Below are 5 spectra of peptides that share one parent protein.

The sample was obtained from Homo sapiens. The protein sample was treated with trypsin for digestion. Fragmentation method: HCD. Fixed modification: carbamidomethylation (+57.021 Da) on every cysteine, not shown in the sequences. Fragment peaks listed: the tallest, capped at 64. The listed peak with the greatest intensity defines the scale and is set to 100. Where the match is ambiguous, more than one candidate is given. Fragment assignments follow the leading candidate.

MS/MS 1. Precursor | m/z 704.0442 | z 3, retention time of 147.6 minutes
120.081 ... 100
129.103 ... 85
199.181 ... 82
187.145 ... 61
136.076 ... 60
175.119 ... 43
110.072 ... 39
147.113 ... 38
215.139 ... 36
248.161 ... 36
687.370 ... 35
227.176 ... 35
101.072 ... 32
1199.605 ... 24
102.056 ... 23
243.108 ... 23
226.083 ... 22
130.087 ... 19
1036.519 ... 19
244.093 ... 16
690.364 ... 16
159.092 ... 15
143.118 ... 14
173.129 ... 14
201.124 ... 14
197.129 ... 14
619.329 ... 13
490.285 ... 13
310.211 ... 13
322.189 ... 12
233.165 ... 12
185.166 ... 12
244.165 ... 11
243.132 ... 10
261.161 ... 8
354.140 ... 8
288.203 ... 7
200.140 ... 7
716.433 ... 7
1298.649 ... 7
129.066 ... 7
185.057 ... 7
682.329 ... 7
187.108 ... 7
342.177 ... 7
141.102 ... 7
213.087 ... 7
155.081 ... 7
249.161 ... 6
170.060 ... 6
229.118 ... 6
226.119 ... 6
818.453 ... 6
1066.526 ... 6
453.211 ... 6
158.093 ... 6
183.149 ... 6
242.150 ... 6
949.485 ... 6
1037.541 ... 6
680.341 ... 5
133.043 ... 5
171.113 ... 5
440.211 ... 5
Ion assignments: 147.11 y1 +K, 248.16 y2 +T, 490.29 y4 +LE, 619.33 y5 +E, 690.36 y6 +A, 818.45 y7 +K, 949.49 y8 +M, 1036.52 y9 +S, 1199.61 y10 +Y, 1298.65 y11 +V, 227.18 b2 +IL, 129.10 y1-H2O, 130.09 y1-NH3, 310.21 b3-H2O, 199.18 a2, 342.18 internal NQV, 101.07 imm Q, 102.06 imm E, 136.08 imm Y
Ranking:
#1 ILTLENQVYSMKAELETK: 0.99

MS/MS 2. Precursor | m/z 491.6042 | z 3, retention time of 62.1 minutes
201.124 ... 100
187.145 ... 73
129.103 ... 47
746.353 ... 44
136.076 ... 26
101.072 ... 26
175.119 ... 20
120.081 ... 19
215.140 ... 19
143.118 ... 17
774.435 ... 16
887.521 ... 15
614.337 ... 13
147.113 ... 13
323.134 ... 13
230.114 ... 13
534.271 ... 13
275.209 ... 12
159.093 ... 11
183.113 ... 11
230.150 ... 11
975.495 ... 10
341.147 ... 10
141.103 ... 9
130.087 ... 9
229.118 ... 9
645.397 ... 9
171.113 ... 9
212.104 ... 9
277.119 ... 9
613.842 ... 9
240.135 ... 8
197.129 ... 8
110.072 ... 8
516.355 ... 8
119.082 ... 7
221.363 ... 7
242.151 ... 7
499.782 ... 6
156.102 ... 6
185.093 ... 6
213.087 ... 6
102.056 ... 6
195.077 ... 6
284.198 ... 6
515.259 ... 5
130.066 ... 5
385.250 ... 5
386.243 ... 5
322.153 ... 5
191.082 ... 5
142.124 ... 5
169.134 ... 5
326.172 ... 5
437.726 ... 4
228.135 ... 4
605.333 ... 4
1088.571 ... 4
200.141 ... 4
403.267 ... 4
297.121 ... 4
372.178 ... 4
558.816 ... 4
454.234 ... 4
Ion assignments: 147.11 y1 +K, 275.21 y2 +K, 403.27 y3 +Q, 516.36 y4 +L, 645.40 y5 +E, 774.44 y6 +E, 887.52 y7 +L, 558.82 y9++ +TQ, 229.12 b2 +DL, 129.10 y1-H2O, 130.09 y1-NH3, 386.24 y3-NH3, 499.78 y8-NH3++, 613.84 y10-H2O++, 614.34 y10-NH3++, 201.12 a2, 372.18 internal LEE, 101.07 imm Q, 102.06 imm E
Ranking:
#1 DLQTQLEELQKK: 0.99
Probably co-isolated: TIGILTKPDLMDR/3 at m/z 491.61, with 175.12 y1, 215.14 b2, 534.27 y4, 746.35 y6, 975.50 y8, 1088.57 y9

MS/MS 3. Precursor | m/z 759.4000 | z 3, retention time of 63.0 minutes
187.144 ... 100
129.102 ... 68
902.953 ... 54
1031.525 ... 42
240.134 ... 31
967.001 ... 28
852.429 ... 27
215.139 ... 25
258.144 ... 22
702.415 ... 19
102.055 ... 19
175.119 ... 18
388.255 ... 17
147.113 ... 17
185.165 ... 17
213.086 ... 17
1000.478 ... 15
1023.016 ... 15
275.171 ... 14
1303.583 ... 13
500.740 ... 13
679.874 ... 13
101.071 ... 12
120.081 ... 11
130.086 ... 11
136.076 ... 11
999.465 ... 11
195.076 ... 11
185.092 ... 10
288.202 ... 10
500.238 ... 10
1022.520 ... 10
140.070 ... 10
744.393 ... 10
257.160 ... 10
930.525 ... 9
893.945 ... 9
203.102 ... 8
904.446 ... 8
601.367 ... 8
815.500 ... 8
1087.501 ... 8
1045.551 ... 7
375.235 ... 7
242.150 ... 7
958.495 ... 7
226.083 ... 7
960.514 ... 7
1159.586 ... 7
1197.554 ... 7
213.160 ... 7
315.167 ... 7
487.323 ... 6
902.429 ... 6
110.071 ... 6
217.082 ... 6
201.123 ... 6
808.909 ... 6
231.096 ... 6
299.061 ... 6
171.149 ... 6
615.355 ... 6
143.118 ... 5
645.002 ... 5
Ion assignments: 175.12 y1 +R, 375.24 y3 +LS, 960.51 y8, 615.36 y10++ +RI, 679.87 y11++ +E, 744.39 y12++ +E, 808.91 y13++ +E, 852.43 y14++ +S, 902.95 y15++ +T, 967.00 y16++ +K, 645.00 y16+++, 1031.53 y17++ +E, 215.14 b2 +TI, 893.95 y15-H2O++, 958.50 y16-NH3++, 1022.52 y17-H2O++, 1023.02 y17-NH3++, 187.14 a2, 201.12 internal IS, 217.08 internal SE, 240.13 internal EK-H2O, 242.15 internal LQ, 258.14 internal EK, 101.07 imm Q, 102.06 imm E
Ranking:
#1 TIEKTSEEERISLQQELSR: 0.99

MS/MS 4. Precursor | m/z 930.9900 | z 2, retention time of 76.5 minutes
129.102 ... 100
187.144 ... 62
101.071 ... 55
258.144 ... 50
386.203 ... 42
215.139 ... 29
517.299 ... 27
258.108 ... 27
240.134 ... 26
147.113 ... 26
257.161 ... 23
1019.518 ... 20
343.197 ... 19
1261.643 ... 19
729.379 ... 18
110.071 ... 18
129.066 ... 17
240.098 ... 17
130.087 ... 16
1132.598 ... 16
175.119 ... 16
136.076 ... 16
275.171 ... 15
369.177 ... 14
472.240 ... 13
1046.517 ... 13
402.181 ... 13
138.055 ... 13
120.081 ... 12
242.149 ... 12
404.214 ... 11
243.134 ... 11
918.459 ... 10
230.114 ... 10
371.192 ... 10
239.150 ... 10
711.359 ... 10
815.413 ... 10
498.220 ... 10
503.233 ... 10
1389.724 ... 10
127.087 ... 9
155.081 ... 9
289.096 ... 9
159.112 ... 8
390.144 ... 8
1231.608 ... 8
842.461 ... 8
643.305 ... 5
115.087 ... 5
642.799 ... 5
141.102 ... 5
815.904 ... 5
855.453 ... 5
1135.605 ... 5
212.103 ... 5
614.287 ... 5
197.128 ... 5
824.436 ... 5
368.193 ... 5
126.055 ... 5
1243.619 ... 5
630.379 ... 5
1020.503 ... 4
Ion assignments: 147.11 y1 +K, 275.17 y2 +Q, 404.21 y3 +E, 517.30 y4 +L, 630.38 y5 +I, 1019.52 y8 +TCQ, 1132.60 y9 +L, 1261.64 y10 +E, 215.14 b2 +TL, 343.20 b3 +Q, 472.24 b4 +E, 729.38 b6 +KE, 842.46 b7 +L, 1231.61 b10 +TCQ, 129.10 y1-H2O, 130.09 y1-NH3, 257.16 y2-H2O, 258.14 y2-NH3, 386.20 y3-H2O, 815.41 y13-NH3++, 197.13 b2-H2O, 187.14 a2, 230.11 internal QE-CO, 240.10 internal QE-H2O, 242.15 internal LQ, 243.13 internal EL, 258.11 internal QE, 289.10 internal CQ, 371.19 internal LQE, 390.14 internal TCQ, 402.18 internal CQI, 101.07 imm Q
Ranking:
#1 TLQEKELTCQILEQK: 0.99

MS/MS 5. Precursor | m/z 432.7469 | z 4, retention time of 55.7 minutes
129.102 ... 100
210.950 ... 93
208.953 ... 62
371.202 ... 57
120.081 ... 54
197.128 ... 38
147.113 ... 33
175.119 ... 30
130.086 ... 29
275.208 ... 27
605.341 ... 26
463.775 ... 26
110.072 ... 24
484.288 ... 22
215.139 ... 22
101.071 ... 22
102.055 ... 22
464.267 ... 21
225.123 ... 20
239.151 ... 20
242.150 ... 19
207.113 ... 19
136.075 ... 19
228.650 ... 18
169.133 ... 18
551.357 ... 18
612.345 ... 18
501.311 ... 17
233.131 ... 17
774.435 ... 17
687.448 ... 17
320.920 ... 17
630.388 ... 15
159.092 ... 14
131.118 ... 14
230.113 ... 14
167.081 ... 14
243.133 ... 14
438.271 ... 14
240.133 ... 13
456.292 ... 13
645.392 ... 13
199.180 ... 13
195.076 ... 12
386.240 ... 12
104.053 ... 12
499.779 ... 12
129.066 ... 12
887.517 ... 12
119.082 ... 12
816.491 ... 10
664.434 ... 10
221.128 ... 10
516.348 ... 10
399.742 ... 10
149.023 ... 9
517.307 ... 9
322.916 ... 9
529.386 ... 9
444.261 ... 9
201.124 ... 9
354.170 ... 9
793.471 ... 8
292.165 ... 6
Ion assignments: 147.11 y1 +K, 275.21 y2 +K, 516.35 y4 +LQ, 645.39 y5 +E, 774.44 y6 +E, 887.52 y7 +L, 444.26 y7++, 371.20 b3 +VRD, 484.29 b4 +L, 612.35 b5 +Q, 129.10 y1-H2O, 130.09 y1-NH3, 386.24 y3-NH3, 499.78 y8-NH3++, 239.15 b2-NH3, 120.08 b2-NH3++, 456.29 a4, 101.07 imm Q, 102.06 imm E
Ranking:
#1 VRDLQTQLEELQKK: 0.99

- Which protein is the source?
  Golgin subfamily A member 4 (GOLGA4, Q13439).